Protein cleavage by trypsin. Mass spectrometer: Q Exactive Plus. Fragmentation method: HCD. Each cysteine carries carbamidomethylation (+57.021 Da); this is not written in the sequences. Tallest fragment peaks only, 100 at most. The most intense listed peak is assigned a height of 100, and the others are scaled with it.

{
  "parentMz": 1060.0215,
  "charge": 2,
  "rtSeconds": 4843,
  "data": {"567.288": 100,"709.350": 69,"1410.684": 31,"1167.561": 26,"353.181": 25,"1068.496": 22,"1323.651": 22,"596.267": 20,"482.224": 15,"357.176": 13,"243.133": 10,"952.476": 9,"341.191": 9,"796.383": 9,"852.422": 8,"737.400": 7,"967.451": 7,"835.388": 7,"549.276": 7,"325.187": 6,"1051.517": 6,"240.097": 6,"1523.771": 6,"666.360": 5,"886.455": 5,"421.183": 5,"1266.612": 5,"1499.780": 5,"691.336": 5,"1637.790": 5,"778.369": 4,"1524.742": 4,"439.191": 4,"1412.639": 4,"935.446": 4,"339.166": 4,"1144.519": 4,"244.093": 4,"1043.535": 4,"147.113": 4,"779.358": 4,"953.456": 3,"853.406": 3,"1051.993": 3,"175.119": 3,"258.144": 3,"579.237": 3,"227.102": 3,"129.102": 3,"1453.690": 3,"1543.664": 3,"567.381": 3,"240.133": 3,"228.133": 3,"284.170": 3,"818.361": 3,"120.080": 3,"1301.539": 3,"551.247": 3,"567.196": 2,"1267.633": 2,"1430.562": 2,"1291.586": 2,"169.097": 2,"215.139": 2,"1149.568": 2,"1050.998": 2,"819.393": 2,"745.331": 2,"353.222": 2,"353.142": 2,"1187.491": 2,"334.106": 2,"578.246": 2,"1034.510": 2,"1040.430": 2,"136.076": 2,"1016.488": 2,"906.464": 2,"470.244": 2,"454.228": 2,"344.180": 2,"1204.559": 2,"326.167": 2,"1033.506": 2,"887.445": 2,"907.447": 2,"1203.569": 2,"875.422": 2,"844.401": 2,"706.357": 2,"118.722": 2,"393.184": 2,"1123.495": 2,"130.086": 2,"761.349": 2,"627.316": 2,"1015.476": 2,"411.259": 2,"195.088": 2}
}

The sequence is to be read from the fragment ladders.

With a charge of 2+, the precursor at m/z 1060.0215 amounts to 2118.028 Da as a neutral molecule.

y ladder, read from the C-terminal end, beginning with water plus a proton (19.018):
y1 147.113: +128.095 = K
y2 284.170: +137.057 = H
y3 341.191: +57.021 = G
y5 567.288: +226.097 = a gap that could be E + P
y6 666.360: +99.072 = V
y7 737.400: +71.040 = A
y8 852.422: +115.022 = D
y9 967.451: +115.029 = D
y10 1068.496: +101.045 = T
y11 1167.561: +99.065 = V
y? 1323.651: +156.090 = a gap that could be R, or G + V
y? 1410.684: +87.033 = S
y? 1523.771: +113.087 = L/I
Last y ion to MH+: 595.26 = an unread stretch

b ladder from the N-terminus, baseline proton = 1.007:
b? 240.097: +239.090 = an unread stretch
b? 353.181: +113.084 = L/I
b? 482.224: +129.043 = E
b? 596.267: +114.043 = N
b? 709.350: +113.083 = L/I
b? 796.383: +87.033 = S
b? 853.406: +57.023 = G
b? 952.476: +99.070 = V
b? 1453.690: +501.214 = an unread stretch

Partial sequence: [gap 239.090]LENLSGVVTDDAV[gap 226.097]GHK. I and L are not distinguished.

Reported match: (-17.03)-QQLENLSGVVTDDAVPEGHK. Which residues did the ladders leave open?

(-17.03)-QQ accounts for the 239.090 gap (calc. 239.091).
PE accounts for the 226.097 gap (calc. 226.095).
Whole peptide: calculated 2118.023 Da, measured 2118.028.

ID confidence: 0.99
Peaks accounted for: 129.10 [y1-H2O]; 130.09 [y1-NH3]; 147.11 [y1]; 195.09 [GH internal]; 215.14 [LE-CO internal]; 227.10 [PE internal]; 228.13 [NL internal]; 240.10 [b2]; 240.13 [LSG-H2O internal]; 243.13 [LE internal]; 244.09 [EN internal]; 258.14 [LSG internal]; 284.17 [y2]; 325.19 [a3]; 339.17 [LEN-H2O internal]; 341.19 [y3]; 353.18 [b3]; 357.18 [LEN internal]; 421.18 [PEGH internal]; 454.23 [a4]; 482.22 [b4]; 549.28 [y5-H2O]; 567.29 [y5]; 579.24 [b5-NH3]; 596.27 [b5]; 666.36 [y6]; 691.34 [b6-H2O]; 709.35 [b6]; 737.40 [y7]; 778.37 [b7-H2O]; 779.36 [b7-NH3]; 796.38 [b7]; 835.39 [b8-H2O]; 852.42 [y8]; 853.41 [b8]; 875.42 [y17-NH3²⁺]; 935.45 [b9-NH3]; 952.48 [b9]; 967.45 [y9]; 1034.51 [b10-NH3]; 1051.52 [prec-NH3²⁺]; 1068.50 [y10]; 1167.56 [y11]; 1323.65 [y13]; 1410.68 [y14]; 1453.69 [b14]; 1523.77 [y15]